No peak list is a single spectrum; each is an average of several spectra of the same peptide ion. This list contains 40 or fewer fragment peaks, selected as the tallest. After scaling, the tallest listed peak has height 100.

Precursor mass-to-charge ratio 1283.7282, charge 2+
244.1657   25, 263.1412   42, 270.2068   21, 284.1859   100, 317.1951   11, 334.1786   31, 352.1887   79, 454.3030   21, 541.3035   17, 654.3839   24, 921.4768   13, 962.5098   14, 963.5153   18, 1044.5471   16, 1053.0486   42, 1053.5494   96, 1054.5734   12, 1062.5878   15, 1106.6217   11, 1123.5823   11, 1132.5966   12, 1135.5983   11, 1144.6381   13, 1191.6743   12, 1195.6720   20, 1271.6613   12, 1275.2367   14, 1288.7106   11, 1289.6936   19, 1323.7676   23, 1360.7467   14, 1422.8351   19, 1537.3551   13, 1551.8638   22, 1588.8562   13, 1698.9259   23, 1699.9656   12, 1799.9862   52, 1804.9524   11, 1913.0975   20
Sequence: LAGIGELITFEVKDVAQLTNPLPK
Estimated confidence: 99%
Other candidates: -
Chemical formula: C118H196N28O35
Calculated monoisotopic mass: 2565.4418 Da
Matched intensity: 33%
Bond coverage: 12 of 23
Protein: Ribosomal RNA large subunit methyltransferase K/L (rlmL, P75864)
Taxon: Escherichia coli
Peak labels: 244.1657 is y2, 454.3030 is y4, 541.3035 is b6, 654.3839 is b7, 1106.6217 is y20++, 1144.6381 is b11, 1191.6743 is y22++, 1195.6720 is y11, 1275.2367 is p-NH3++, 1323.7676 is y12, 1422.8351 is y13, 1551.8638 is y14, 1698.9259 is y15, 1799.9862 is y16, 1913.0975 is y17

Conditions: The sample was prepared from Escherichia coli. Fragment ions were generated by HCD.